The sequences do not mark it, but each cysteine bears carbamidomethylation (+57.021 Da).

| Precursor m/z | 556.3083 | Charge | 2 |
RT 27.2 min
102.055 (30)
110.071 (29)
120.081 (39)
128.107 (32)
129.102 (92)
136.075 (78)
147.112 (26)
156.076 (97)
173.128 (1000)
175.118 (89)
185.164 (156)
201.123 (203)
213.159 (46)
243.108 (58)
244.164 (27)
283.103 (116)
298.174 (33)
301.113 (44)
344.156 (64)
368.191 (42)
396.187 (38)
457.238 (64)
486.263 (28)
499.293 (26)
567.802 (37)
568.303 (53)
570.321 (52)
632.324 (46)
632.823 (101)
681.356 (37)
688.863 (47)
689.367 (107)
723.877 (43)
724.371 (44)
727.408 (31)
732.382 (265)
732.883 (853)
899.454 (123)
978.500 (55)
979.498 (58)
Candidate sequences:
1. IVGDIDNIPR 65%
Peak labels: {"y1": 175.118, "a2": 185.164, "b2": 213.159, "y4": 499.293, "y6": 727.408, "y8": 899.454}

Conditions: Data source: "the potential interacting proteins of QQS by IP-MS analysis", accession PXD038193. Source species: Arabidopsis thaliana. Experimental condition: material: anthers; time: flower stage 12-15; genotype: QQS overexpression (35S:QQS-GFP); extract: anti-GFP immunoprecipitation. Protease for the digest: trypsin. For these measurements the instrument was LTQ and fragmentation was done by HCD.